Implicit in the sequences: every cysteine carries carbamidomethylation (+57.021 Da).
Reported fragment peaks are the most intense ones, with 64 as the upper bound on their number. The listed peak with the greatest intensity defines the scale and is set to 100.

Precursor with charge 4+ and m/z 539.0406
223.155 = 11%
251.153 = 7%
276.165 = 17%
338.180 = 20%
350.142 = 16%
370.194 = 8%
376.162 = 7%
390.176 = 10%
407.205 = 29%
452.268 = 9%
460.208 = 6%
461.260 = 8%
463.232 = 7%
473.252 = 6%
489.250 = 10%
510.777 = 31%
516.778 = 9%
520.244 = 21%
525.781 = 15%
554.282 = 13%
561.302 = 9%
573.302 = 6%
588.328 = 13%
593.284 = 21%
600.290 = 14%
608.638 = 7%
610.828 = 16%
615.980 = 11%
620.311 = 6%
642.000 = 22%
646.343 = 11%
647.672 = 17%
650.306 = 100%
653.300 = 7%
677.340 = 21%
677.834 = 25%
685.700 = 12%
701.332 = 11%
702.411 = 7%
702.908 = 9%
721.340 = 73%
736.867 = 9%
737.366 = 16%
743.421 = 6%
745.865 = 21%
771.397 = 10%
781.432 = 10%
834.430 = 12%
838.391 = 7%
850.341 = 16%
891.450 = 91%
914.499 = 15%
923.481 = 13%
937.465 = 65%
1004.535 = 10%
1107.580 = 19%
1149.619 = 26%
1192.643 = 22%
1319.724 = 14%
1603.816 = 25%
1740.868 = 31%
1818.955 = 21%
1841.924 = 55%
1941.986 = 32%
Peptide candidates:
  VIVTHLHPDHIGLAGWMTR (confidence 99%)
Calculated mass: 2152.1364 Da; Bonds covered: 14 of 18; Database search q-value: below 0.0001; Organism: Caulobacter vibrioides; Observed mass: 2152.133 Da; Residues the ladder does not order: V1-I2, P8-H10, T18-R19
Fragment assignments:
ion	m/z
y2	276.165
int. VTH	338.180
y3-NH3	390.176
y3	407.205
int. LHPD	463.232
y4	593.284
y11-NH3++	620.311
y17+++	647.672
y5	650.306
y12++	677.340
y6	721.340
y13-H2O++	736.867
y13-NH3++	737.366
b14-H2O++	743.421
y13++	745.865
y7	834.430
y8	891.450
y9	1004.535
b10	1149.619
b12	1319.724
y14	1603.816
y15	1740.868
y16	1841.924

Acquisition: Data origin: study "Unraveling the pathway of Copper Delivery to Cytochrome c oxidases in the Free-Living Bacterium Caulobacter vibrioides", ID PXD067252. Source organism: Caulobacter vibrioides NA1000. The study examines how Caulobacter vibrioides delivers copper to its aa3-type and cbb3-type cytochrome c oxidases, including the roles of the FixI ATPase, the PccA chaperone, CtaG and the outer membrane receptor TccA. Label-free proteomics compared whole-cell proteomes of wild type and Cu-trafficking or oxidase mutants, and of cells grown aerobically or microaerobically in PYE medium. For digestion, trypsin was used. Instrument used: timsTOF Pro.